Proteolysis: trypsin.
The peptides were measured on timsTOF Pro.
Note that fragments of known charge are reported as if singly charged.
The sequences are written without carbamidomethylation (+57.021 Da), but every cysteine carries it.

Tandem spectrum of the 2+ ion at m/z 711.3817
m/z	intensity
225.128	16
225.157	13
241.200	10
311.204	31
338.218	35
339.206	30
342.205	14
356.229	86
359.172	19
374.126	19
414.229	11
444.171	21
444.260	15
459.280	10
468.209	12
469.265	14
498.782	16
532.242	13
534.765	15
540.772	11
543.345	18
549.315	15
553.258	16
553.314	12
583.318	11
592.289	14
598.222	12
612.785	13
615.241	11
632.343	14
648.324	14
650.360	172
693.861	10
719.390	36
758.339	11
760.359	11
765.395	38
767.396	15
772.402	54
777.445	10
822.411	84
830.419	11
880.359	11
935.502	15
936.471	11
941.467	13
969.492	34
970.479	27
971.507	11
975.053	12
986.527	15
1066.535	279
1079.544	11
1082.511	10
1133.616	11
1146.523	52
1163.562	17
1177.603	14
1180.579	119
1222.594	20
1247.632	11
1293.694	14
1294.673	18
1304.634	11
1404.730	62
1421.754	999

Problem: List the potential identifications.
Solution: KLNPFGN[Deamidated]TFLNR
Confidence: 0.99

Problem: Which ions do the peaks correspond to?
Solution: [(225.157, "b2-NH3"), (338.218, "b3-H2O"), (339.206, "b3-NH3"), (356.229, "b3"), (359.172, "int. NPF"), (549.315, "y4"), (583.318, "b5-NH3"), (650.360, "y5"), (765.395, "y6"), (772.402, "b7"), (822.411, "y7"), (969.492, "y8"), (1066.535, "y9"), (1133.616, "b10"), (1163.562, "y10-NH3"), (1180.579, "y10"), (1247.632, "b11"), (1421.754, "precursor")]

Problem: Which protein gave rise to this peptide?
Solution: EH domain-containing protein 2 (EHD2, Q9NZN4), residues 124 to 135.

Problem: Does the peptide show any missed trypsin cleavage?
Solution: Missed after K1; count 1.

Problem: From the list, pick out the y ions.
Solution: y4, y5, y6, y7, y8, y9 and y10.

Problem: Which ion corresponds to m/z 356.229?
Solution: At m/z 356.229: b3, corresponding to the first 3 residues (KLN), charge 1+.